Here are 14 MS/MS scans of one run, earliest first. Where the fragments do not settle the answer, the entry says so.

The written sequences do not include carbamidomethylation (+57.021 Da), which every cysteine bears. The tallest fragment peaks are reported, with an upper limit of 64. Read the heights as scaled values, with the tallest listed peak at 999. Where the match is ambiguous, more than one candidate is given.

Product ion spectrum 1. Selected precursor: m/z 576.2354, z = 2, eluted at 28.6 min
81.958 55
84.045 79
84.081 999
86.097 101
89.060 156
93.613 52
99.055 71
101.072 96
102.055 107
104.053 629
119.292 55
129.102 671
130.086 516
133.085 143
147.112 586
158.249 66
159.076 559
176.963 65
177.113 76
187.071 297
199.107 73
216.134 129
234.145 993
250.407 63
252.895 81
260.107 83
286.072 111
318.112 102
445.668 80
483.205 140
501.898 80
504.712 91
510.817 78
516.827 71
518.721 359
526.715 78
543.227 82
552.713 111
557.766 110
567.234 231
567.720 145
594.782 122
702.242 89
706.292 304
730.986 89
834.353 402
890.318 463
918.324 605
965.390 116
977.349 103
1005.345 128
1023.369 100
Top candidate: DAMQYASESK and a sodium ion in place of a proton (+21.982 Da), position not fixed by the fragments
Chance of being right: 90%
Marked peaks:
81.958 55 ?
84.045 79 Imm-Q-NH3
84.081 999 Imm-K-NH3
86.097 101 ?
89.060 156 ?
93.613 52 ?
99.055 71 ?
101.072 96 Imm-Q
102.055 107 ?
104.053 629 Imm-M
119.292 55 ?
129.102 671 y1-H2O
130.086 516 y1-NH3
133.085 143 ?
147.112 586 y1
158.249 66 ?
159.076 559 a2
176.963 65 ?
177.113 76 ?
187.071 297 b2
199.107 73 ?
216.134 129 y2-H2O
234.145 993 y2
250.407 63 ?
252.895 81 ?
260.107 83 int MQ
286.072 111 ?
318.112 102 b3
445.668 80 ?
483.205 140 y8++
501.898 80 ?
504.712 91 ?
510.817 78 ?
516.827 71 ?
518.721 359 y9++
526.715 78 ?
543.227 82 ?
552.713 111 ?
557.766 110 ?
567.234 231 precursor-H2O++
567.720 145 precursor-NH3++
594.782 122 ?
702.242 89 ?
706.292 304 y6
730.986 89 ?
834.353 402 y7
890.318 463 ?
918.324 605 b8
965.390 116 y8
977.349 103 ?
1005.345 128 b9
1023.369 100 ?

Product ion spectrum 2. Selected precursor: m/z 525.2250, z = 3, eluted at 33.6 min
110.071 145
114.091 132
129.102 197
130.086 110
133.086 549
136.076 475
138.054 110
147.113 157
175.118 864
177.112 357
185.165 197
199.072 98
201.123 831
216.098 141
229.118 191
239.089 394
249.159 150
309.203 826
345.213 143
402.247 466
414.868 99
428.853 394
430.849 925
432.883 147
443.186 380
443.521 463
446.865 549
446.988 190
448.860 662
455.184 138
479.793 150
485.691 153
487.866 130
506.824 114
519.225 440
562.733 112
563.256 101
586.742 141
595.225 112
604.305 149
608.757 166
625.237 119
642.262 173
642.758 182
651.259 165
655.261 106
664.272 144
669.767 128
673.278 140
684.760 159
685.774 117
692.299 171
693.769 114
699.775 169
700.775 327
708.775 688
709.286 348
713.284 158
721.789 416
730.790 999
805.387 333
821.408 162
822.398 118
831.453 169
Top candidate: IDESSLTGESDQVR + a calcium ion in place of two protons (+37.947 Da) (site open)
Chance of being right: 40%
Marked peaks:
110.071 145 ?
114.091 132 ?
129.102 197 ?
130.086 110 ?
133.086 549 ?
136.076 475 ?
138.054 110 ?
147.113 157 ?
175.118 864 y1
177.112 357 ?
185.165 197 ?
199.072 98 ?
201.123 831 a2
216.098 141 ?
229.118 191 b2
239.089 394 ?
249.159 150 ?
309.203 826 ?
345.213 143 ?
402.247 466 y3
414.868 99 ?
428.853 394 ?
430.849 925 ?
432.883 147 ?
443.186 380 ?
443.521 463 ?
446.865 549 ?
446.988 190 ?
448.860 662 ?
455.184 138 ?
479.793 150 ?
485.691 153 ?
487.866 130 ?
506.824 114 ?
519.225 440 precursor-H2O+++
562.733 112 ?
563.256 101 ?
586.742 141 ?
595.225 112 ?
604.305 149 y5
608.757 166 y11++
625.237 119 ?
642.262 173 ?
642.758 182 ?
651.259 165 ?
655.261 106 ?
664.272 144 y12-H2O++
669.767 128 ?
673.278 140 y12++
684.760 159 ?
685.774 117 ?
692.299 171 ?
693.769 114 ?
699.775 169 ?
700.775 327 ?
708.775 688 ?
709.286 348 ?
713.284 158 ?
721.789 416 y13-H2O++
730.790 999 y13++
805.387 333 ?
821.408 162 ?
822.398 118 ?
831.453 169 ?

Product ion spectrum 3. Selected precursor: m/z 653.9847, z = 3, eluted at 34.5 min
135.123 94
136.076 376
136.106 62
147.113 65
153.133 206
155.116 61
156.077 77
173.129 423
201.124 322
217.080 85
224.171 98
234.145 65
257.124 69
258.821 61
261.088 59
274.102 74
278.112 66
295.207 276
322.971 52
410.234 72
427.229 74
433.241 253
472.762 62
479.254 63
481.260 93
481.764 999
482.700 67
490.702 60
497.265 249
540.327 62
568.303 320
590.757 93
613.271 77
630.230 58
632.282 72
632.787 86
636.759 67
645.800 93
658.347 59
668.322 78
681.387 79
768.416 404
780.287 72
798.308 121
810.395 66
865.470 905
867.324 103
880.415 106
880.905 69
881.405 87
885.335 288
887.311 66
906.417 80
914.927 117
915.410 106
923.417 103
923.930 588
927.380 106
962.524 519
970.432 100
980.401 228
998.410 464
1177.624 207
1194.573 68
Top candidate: ISEDSNHGSAPPSLASDAAK[Label:13C(6)]
Chance of being right: 99%
Chemical formula: C74[13C]6H128N24O33; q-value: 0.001
Marked peaks:
135.123 94 y1-H2O
136.076 376 ?
136.106 62 y1-NH3
147.113 65 ?
153.133 206 y1
155.116 61 ?
156.077 77 ?
173.129 423 a2
201.124 322 b2
217.080 85 int SE
224.171 98 y2
234.145 65 ?
257.124 69 ?
258.821 61 ?
261.088 59 ?
274.102 74 int ASD
278.112 66 ?
295.207 276 y3
322.971 52 ?
410.234 72 y4
427.229 74 ?
433.241 253 y9++
472.762 62 y10-H2O++
479.254 63 y5-H2O
481.260 93 ?
481.764 999 y10++
482.700 67 ?
490.702 60 b10-H2O++
497.265 249 y5
540.327 62 ?
568.303 320 y6
590.757 93 ?
613.271 77 ?
630.230 58 ?
632.282 72 ?
632.787 86 ?
636.759 67 ?
645.800 93 ?
658.347 59 ?
668.322 78 ?
681.387 79 y7
768.416 404 y8
780.287 72 ?
798.308 121 ?
810.395 66 ?
865.470 905 y9
867.324 103 ?
880.415 106 y18++
880.905 69 ?
881.405 87 ?
885.335 288 ?
887.311 66 ?
906.417 80 ?
914.927 117 y19-H2O++
915.410 106 y19-NH3++
923.417 103 ?
923.930 588 y19++
927.380 106 b9
962.524 519 y10
970.432 100 ?
980.401 228 b10-H2O
998.410 464 b10
1177.624 207 y13
1194.573 68 ?

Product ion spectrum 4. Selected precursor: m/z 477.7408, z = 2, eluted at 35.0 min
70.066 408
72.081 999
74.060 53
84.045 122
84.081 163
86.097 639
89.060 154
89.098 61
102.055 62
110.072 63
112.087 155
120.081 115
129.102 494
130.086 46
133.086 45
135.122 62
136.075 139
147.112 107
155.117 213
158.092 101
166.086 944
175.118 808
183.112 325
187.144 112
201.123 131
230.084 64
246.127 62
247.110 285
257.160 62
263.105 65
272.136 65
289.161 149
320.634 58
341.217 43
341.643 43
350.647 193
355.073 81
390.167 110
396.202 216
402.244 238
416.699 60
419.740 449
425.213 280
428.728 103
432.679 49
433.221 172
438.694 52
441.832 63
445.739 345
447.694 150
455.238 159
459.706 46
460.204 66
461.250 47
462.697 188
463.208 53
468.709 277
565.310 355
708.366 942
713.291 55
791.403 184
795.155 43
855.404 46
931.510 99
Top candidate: VM[Oxidation]E[Methyl]YINR
Chance of being right: 90%
Chemical formula: C41H67N11O13S; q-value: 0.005
Marked peaks:
70.066 408 ?
72.081 999 Imm-V
74.060 53 ?
84.045 122 ?
84.081 163 ?
86.097 639 Imm-L/I
89.060 154 ?
89.098 61 ?
102.055 62 ?
110.072 63 ?
112.087 155 Imm-R-NH3
120.081 115 ?
129.102 494 ?
130.086 46 ?
133.086 45 ?
135.122 62 ?
136.075 139 Imm-Y
147.112 107 ?
155.117 213 ?
158.092 101 y1-NH3
166.086 944 ?
175.118 808 y1
183.112 325 b2-CH4SO
187.144 112 ?
201.123 131 ?
230.084 64 ?
246.127 62 ?
247.110 285 b2
257.160 62 ?
263.105 65 ?
272.136 65 y2-NH3
289.161 149 y2
320.634 58 ?
341.217 43 ?
341.643 43 ?
350.647 193 ?
355.073 81 ?
390.167 110 b3
396.202 216 ?
402.244 238 y3
416.699 60 ?
419.740 449 ?
425.213 280 ?
428.728 103 ?
432.679 49 ?
433.221 172 ?
438.694 52 ?
441.832 63 ?
445.739 345 precursor-CH4SO++
447.694 150 ?
455.238 159 ?
459.706 46 ?
460.204 66 ?
461.250 47 ?
462.697 188 ?
463.208 53 ?
468.709 277 ?
565.310 355 y4
708.366 942 y5
713.291 55 ?
791.403 184 y6-CH4SO
795.155 43 ?
855.404 46 y6
931.510 99 ?

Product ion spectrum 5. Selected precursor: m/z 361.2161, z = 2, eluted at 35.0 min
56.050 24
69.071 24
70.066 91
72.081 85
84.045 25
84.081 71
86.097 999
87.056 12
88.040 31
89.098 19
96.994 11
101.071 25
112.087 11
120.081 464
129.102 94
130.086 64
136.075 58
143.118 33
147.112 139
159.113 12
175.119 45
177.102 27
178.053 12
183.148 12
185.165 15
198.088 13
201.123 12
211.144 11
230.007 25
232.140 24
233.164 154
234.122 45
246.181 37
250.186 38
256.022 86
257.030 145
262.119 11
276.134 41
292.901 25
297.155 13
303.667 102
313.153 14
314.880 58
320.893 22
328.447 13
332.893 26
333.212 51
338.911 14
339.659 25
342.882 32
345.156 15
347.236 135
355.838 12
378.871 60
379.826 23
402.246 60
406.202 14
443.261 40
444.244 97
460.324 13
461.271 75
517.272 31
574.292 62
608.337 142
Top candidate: unidentified

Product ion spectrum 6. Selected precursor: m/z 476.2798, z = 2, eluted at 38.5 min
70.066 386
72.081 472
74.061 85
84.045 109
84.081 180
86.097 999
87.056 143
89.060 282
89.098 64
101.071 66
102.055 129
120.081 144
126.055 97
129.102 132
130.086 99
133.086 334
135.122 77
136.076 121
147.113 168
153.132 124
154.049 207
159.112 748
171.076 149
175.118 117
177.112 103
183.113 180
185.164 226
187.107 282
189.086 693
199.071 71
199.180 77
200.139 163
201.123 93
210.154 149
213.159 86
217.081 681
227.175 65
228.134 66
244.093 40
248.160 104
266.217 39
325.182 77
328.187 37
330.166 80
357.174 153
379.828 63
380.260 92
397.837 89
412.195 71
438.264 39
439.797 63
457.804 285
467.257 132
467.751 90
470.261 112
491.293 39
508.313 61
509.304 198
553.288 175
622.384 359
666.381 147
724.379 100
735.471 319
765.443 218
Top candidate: SVVIDLDGK[Label:13C(6)]
Chance of being right: 90%
Chemical formula: C35[13C]6H72N10O15; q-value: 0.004
Marked peaks:
70.066 386 ?
72.081 472 Imm-V
74.061 85 ?
84.045 109 ?
84.081 180 ?
86.097 999 Imm-L/I
87.056 143 ?
89.060 282 ?
89.098 64 ?
101.071 66 ?
102.055 129 ?
120.081 144 ?
126.055 97 ?
129.102 132 ?
130.086 99 ?
133.086 334 ?
135.122 77 y1-H2O
136.076 121 ?
147.113 168 ?
153.132 124 y1
154.049 207 ?
159.112 748 a2
171.076 149 ?
175.118 117 ?
177.112 103 ?
183.113 180 ?
185.164 226 ?
187.107 282 b2
189.086 693 ?
199.071 71 ?
199.180 77 ?
200.139 163 ?
201.123 93 ?
210.154 149 y2
213.159 86 ?
217.081 681 ?
227.175 65 ?
228.134 66 ?
244.093 40 ?
248.160 104 ?
266.217 39 ?
325.182 77 y3
328.187 37 int VID
330.166 80 ?
357.174 153 ?
379.828 63 ?
380.260 92 ?
397.837 89 ?
412.195 71 ?
438.264 39 y4
439.797 63 ?
457.804 285 ?
467.257 132 ?
467.751 90 ?
470.261 112 ?
491.293 39 ?
508.313 61 ?
509.304 198 ?
553.288 175 y5
622.384 359 ?
666.381 147 ?
724.379 100 b7-H2O
735.471 319 ?
765.443 218 y7

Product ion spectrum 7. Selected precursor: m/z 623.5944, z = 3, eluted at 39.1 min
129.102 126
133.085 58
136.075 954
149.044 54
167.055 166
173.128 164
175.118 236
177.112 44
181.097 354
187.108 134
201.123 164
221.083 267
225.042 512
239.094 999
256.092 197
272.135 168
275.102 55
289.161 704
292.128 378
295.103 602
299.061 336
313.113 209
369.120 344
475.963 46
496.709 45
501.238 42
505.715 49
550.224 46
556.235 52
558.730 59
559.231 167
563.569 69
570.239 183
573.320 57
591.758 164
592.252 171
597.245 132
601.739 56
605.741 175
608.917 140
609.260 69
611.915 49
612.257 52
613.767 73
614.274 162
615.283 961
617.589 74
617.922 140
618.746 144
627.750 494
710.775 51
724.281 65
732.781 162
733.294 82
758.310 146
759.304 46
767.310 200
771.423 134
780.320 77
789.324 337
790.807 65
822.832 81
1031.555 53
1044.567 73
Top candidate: YQLSIHETEDPNDNR and a calcium ion in place of two protons (+37.947 Da), position not fixed by the fragments
Chance of being right: 90%
Marked peaks:
129.102 126 ?
133.085 58 ?
136.075 954 Imm-Y
149.044 54 ?
167.055 166 ?
173.128 164 int LS-CO
175.118 236 y1
177.112 44 ?
181.097 354 ?
187.108 134 ?
201.123 164 int LS
221.083 267 ?
225.042 512 ?
239.094 999 ?
256.092 197 ?
272.135 168 y2-NH3
275.102 55 b2-NH3
289.161 704 y2
292.128 378 b2
295.103 602 ?
299.061 336 ?
313.113 209 ?
369.120 344 ?
475.963 46 ?
496.709 45 b8-H2O++
501.238 42 ?
505.715 49 b8++
550.224 46 ?
556.235 52 ?
558.730 59 ?
559.231 167 ?
563.569 69 ?
570.239 183 b9++
573.320 57 ?
591.758 164 ?
592.252 171 ?
597.245 132 ?
601.739 56 ?
605.741 175 ?
608.917 140 ?
609.260 69 ?
611.915 49 ?
612.257 52 ?
613.767 73 ?
614.274 162 ?
615.283 961 y5
617.589 74 precursor-H2O+++
617.922 140 precursor-NH3+++
618.746 144 b10-H2O++
627.750 494 b10++
710.775 51 ?
724.281 65 ?
732.781 162 y12++
733.294 82 b12++
758.310 146 ?
759.304 46 ?
767.310 200 ?
771.423 134 ?
780.320 77 y13-H2O++
789.324 337 y13++
790.807 65 b13++
822.832 81 ?
1031.555 53 ?
1044.567 73 ?

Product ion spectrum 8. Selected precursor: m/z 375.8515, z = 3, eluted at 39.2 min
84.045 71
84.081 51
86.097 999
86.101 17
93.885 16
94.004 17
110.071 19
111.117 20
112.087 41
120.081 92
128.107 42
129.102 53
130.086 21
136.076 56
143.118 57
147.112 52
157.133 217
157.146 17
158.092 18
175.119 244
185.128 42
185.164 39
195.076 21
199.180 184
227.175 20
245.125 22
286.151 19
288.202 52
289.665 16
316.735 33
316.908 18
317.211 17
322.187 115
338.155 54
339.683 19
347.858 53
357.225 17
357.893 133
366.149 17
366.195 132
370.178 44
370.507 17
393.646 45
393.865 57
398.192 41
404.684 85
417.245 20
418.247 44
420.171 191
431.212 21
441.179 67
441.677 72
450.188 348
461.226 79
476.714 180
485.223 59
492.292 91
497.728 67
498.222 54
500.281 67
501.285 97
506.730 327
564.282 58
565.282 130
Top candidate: LIIVEGCQR + a calcium ion in place of two protons (+37.947 Da) (site open)
Chance of being right: 85%
Marked peaks:
84.045 71 Imm-Q-NH3
84.081 51 ?
86.097 999 Imm-L/I
86.101 17 ?
93.885 16 ?
94.004 17 ?
110.071 19 ?
111.117 20 ?
112.087 41 Imm-R-NH3
120.081 92 ?
128.107 42 ?
129.102 53 ?
130.086 21 ?
136.076 56 ?
143.118 57 ?
147.112 52 ?
157.133 217 ?
157.146 17 ?
158.092 18 y1-NH3
175.119 244 y1
185.128 42 ?
185.164 39 ?
195.076 21 ?
199.180 184 a2
227.175 20 b2
245.125 22 ?
286.151 19 y2-NH3
288.202 52 ?
289.665 16 ?
316.735 33 ?
316.908 18 ?
317.211 17 ?
322.187 115 ?
338.155 54 y8+++
339.683 19 ?
347.858 53 ?
357.225 17 ?
357.893 133 ?
366.149 17 ?
366.195 132 ?
370.178 44 precursor-NH3+++
370.507 17 ?
393.646 45 y6++
393.865 57 ?
398.192 41 ?
404.684 85 ?
417.245 20 ?
418.247 44 ?
420.171 191 ?
431.212 21 ?
441.179 67 y7-H2O++
441.677 72 y7-NH3++
450.188 348 y7++
461.226 79 ?
476.714 180 ?
485.223 59 ?
492.292 91 ?
497.728 67 y8-H2O++
498.222 54 y8-NH3++
500.281 67 ?
501.285 97 ?
506.730 327 y8++
564.282 58 ?
565.282 130 ?

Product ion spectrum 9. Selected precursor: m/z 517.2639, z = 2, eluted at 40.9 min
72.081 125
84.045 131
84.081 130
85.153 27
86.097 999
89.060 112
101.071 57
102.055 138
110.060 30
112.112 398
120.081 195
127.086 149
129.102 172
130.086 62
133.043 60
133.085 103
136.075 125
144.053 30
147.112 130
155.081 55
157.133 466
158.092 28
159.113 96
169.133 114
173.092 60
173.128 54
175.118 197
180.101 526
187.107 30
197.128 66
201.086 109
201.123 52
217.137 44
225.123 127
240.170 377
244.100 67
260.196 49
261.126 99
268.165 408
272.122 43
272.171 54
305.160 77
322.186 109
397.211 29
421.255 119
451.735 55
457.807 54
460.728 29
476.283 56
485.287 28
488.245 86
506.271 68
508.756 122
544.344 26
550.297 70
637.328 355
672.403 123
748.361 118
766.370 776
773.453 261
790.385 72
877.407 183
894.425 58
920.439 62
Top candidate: [Delta:H(2)C(2)]-IQESEVFR
Chance of being right: 85%
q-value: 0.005
Marked peaks:
72.081 125 Imm-V
84.045 131 Imm-E-H2O
84.081 130 ?
85.153 27 ?
86.097 999 Imm-L/I
89.060 112 ?
101.071 57 Imm-Q
102.055 138 Imm-E
110.060 30 ?
112.112 398 a1
120.081 195 Imm-F
127.086 149 ?
129.102 172 ?
130.086 62 ?
133.043 60 ?
133.085 103 ?
136.075 125 ?
144.053 30 ?
147.112 130 ?
155.081 55 ?
157.133 466 ?
158.092 28 y1-NH3
159.113 96 ?
169.133 114 ?
173.092 60 ?
173.128 54 ?
175.118 197 y1
180.101 526 ?
187.107 30 ?
197.128 66 ?
201.086 109 ?
201.123 52 ?
217.137 44 ?
225.123 127 ?
240.170 377 a2
244.100 67 ?
260.196 49 ?
261.126 99 ?
268.165 408 b2
272.122 43 ?
272.171 54 ?
305.160 77 y2-NH3
322.186 109 y2
397.211 29 b3
421.255 119 y3
451.735 55 ?
457.807 54 ?
460.728 29 ?
476.283 56 ?
485.287 28 ?
488.245 86 ?
506.271 68 ?
508.756 122 precursor-NH3++
544.344 26 ?
550.297 70 y4
637.328 355 y5
672.403 123 ?
748.361 118 y6-H2O
766.370 776 y6
773.453 261 ?
790.385 72 ?
877.407 183 y7-NH3
894.425 58 y7
920.439 62 ?

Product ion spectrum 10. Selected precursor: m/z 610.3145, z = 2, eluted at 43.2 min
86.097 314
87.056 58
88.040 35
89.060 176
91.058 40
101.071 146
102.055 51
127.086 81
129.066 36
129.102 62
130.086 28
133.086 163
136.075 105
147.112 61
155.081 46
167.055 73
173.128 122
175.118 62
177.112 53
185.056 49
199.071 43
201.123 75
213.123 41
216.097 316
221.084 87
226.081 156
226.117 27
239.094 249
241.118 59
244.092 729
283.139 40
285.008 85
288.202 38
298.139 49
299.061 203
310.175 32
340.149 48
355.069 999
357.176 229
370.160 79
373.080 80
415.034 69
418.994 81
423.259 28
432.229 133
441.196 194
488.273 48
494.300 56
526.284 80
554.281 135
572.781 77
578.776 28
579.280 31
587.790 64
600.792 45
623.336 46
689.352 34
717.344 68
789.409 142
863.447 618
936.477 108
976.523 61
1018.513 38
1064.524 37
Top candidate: NEIPE[Methyl]EALYK
Chance of being right: 85%
Chemical formula: C55H86N12O19; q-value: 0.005
Marked peaks:
86.097 314 Imm-L/I
87.056 58 a1
88.040 35 ?
89.060 176 ?
91.058 40 ?
101.071 146 ?
102.055 51 Imm-E
127.086 81 ?
129.066 36 ?
129.102 62 y1-H2O
130.086 28 y1-NH3
133.086 163 ?
136.075 105 Imm-Y
147.112 61 y1
155.081 46 ?
167.055 73 ?
173.128 122 ?
175.118 62 ?
177.112 53 ?
185.056 49 ?
199.071 43 ?
201.123 75 ?
213.123 41 ?
216.097 316 a2
221.084 87 ?
226.081 156 b2-H2O
226.117 27 ?
239.094 249 ?
241.118 59 ?
244.092 729 b2
283.139 40 ?
285.008 85 ?
288.202 38 ?
298.139 49 ?
299.061 203 ?
310.175 32 y2
340.149 48 b3-NH3
355.069 999 ?
357.176 229 b3
370.160 79 int PE[Methyl]E
373.080 80 ?
415.034 69 ?
418.994 81 ?
423.259 28 y3
432.229 133 y7++
441.196 194 int PE[Methyl]EA
488.273 48 ?
494.300 56 y4
526.284 80 ?
554.281 135 int PE[Methyl]EAL
572.781 77 ?
578.776 28 ?
579.280 31 b5-H2O
587.790 64 ?
600.792 45 ?
623.336 46 y5
689.352 34 ?
717.344 68 int PE[Methyl]EALY
789.409 142 ?
863.447 618 y7
936.477 108 ?
976.523 61 y8
1018.513 38 ?
1064.524 37 ?

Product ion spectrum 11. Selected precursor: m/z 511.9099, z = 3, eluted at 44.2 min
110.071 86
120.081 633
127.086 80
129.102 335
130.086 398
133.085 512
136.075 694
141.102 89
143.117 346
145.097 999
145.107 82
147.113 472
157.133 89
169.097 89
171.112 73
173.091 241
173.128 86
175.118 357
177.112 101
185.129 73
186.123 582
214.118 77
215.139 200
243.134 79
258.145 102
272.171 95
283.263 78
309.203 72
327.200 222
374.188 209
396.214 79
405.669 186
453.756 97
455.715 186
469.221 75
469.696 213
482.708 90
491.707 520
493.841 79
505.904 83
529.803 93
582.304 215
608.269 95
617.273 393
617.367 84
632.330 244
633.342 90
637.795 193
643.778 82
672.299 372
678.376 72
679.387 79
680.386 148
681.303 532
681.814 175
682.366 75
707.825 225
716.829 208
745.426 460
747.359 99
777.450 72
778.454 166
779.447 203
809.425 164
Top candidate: unknown

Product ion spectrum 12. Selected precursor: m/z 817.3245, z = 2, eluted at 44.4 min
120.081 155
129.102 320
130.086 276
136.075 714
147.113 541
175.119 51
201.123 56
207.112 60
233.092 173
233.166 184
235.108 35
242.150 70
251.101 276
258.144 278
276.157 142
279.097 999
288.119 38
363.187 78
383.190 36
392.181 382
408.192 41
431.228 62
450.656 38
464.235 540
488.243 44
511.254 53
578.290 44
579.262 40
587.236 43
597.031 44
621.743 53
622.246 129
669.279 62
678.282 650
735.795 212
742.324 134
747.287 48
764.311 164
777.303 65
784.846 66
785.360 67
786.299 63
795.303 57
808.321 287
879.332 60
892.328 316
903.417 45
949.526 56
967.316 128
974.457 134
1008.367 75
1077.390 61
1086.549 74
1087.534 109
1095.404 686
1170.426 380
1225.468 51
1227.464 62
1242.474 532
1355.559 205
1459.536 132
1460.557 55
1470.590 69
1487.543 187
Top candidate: YDLFSEDYDTSEK + a sodium ion in place of a proton (+21.982 Da) (site open)
Chance of being right: 90%
Marked peaks:
120.081 155 Imm-F
129.102 320 y1-H2O
130.086 276 y1-NH3
136.075 714 Imm-Y
147.113 541 y1
175.119 51 ?
201.123 56 ?
207.112 60 int FS-CO
233.092 173 ?
233.166 184 ?
235.108 35 int FS
242.150 70 ?
251.101 276 a2
258.144 278 y2-H2O
276.157 142 y2
279.097 999 b2
288.119 38 ?
363.187 78 y3
383.190 36 ?
392.181 382 b3
408.192 41 ?
431.228 62 ?
450.656 38 ?
464.235 540 y4
488.243 44 ?
511.254 53 ?
578.290 44 ?
579.262 40 y5
587.236 43 ?
597.031 44 ?
621.743 53 y10++
622.246 129 ?
669.279 62 y11-H2O++
678.282 650 y11++
735.795 212 y12++
742.324 134 y6
747.287 48 ?
764.311 164 ?
777.303 65 ?
784.846 66 ?
785.360 67 ?
786.299 63 ?
795.303 57 ?
808.321 287 precursor-H2O++
879.332 60 y7
892.328 316 b7
903.417 45 ?
949.526 56 ?
967.316 128 ?
974.457 134 ?
1008.367 75 y8
1077.390 61 y9-H2O
1086.549 74 ?
1087.534 109 ?
1095.404 686 y9
1170.426 380 b9
1225.468 51 ?
1227.464 62 ?
1242.474 532 y10
1355.559 205 y11
1459.536 132 ?
1460.557 55 ?
1470.590 69 y12
1487.543 187 b12

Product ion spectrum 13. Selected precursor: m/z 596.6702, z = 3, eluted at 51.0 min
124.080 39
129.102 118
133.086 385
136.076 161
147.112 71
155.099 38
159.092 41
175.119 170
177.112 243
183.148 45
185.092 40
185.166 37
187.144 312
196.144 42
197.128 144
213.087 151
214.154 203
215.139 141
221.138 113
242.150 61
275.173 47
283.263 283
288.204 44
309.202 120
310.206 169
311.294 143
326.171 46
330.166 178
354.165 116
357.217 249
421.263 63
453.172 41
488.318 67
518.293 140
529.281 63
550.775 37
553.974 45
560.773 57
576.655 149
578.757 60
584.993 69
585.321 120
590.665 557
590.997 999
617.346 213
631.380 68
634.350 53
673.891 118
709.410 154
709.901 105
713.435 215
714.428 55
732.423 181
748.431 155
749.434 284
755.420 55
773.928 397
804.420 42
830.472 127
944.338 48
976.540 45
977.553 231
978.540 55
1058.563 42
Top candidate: QLEALGLAEKPQLVTR plus a sodium ion in place of a proton (+21.982 Da), site not determined
Chance of being right: 90%
Marked peaks:
124.080 39 ?
129.102 118 ?
133.086 385 ?
136.076 161 ?
147.112 71 ?
155.099 38 ?
159.092 41 ?
175.119 170 y1
177.112 243 ?
183.148 45 ?
185.092 40 ?
185.166 37 ?
187.144 312 ?
196.144 42 ?
197.128 144 ?
213.087 151 ?
214.154 203 a2
215.139 141 ?
221.138 113 ?
242.150 61 b2
275.173 47 ?
283.263 283 ?
288.204 44 ?
309.202 120 ?
310.206 169 ?
311.294 143 ?
326.171 46 ?
330.166 178 ?
354.165 116 b3-NH3
357.217 249 y6++
421.263 63 y7++
453.172 41 ?
488.318 67 y4
518.293 140 ?
529.281 63 b10-H2O++
550.775 37 ?
553.974 45 ?
560.773 57 ?
576.655 149 ?
578.757 60 ?
584.993 69 ?
585.321 120 ?
590.665 557 precursor-H2O+++
590.997 999 precursor-NH3+++
617.346 213 y11++
631.380 68 ?
634.350 53 ?
673.891 118 y12++
709.410 154 y13++
709.901 105 ?
713.435 215 y6
714.428 55 ?
732.423 181 ?
748.431 155 ?
749.434 284 ?
755.420 55 ?
773.928 397 y14++
804.420 42 ?
830.472 127 y15++
944.338 48 ?
976.540 45 ?
977.553 231 ?
978.540 55 ?
1058.563 42 b10-NH3

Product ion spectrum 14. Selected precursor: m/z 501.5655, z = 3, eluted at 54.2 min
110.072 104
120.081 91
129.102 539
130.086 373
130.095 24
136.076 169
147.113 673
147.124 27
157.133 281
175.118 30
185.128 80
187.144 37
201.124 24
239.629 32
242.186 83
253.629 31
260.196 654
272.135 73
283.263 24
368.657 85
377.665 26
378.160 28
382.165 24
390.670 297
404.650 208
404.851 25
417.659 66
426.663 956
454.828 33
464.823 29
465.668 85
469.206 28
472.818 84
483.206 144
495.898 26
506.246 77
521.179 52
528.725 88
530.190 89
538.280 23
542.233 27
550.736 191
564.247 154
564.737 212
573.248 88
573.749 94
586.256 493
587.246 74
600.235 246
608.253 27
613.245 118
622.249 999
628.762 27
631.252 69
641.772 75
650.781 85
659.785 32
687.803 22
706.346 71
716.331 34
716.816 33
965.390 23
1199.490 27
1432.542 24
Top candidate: ALEHFTDLYDIK and a calcium ion in place of two protons (+37.947 Da), position not fixed by the fragments
Chance of being right: 90%
Marked peaks:
110.072 104 Imm-H
120.081 91 Imm-F
129.102 539 y1-H2O
130.086 373 y1-NH3
130.095 24 ?
136.076 169 Imm-Y
147.113 673 y1
147.124 27 ?
157.133 281 a2
175.118 30 ?
185.128 80 b2
187.144 37 ?
201.124 24 ?
239.629 32 ?
242.186 83 y2-H2O
253.629 31 ?
260.196 654 y2
272.135 73 ?
283.263 24 ?
368.657 85 ?
377.665 26 ?
378.160 28 ?
382.165 24 ?
390.670 297 ?
404.650 208 ?
404.851 25 ?
417.659 66 b7-H2O++
426.663 956 b7++
454.828 33 ?
464.823 29 ?
465.668 85 ?
469.206 28 ?
472.818 84 ?
483.206 144 b8++
495.898 26 ?
506.246 77 ?
521.179 52 ?
528.725 88 ?
530.190 89 ?
538.280 23 y4
542.233 27 ?
550.736 191 ?
564.247 154 ?
564.737 212 b9++
573.248 88 ?
573.749 94 ?
586.256 493 ?
587.246 74 ?
600.235 246 ?
608.253 27 ?
613.245 118 b10-H2O++
622.249 999 b10++
628.762 27 ?
631.252 69 ?
641.772 75 ?
650.781 85 y10-H2O++
659.785 32 y10++
687.803 22 ?
706.346 71 ?
716.331 34 y11++
716.816 33 ?
965.390 23 b8
1199.490 27 ?
1432.542 24 ?

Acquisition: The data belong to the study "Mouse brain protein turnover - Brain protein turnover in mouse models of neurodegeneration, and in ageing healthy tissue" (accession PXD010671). Sampled organism(s): Mus musculus. The study combines metabolic labelling of live mice with heavy lysine (K6) and proteomic profiling to measure protein turnover and abundance in brain and spinal cord. Mouse models of neurodegeneration (TgCRND8, App NL-F knockin, SOD1-G93A) at presymptomatic and symptomatic ages are compared with age-matched wild-type mice, and ageing wild-type mice are also compared. Sample details: medium: heavy lysine (13C6-lysine) diet. Digest: trypsin. Instrument: Q Exactive (fragmentation by HCD).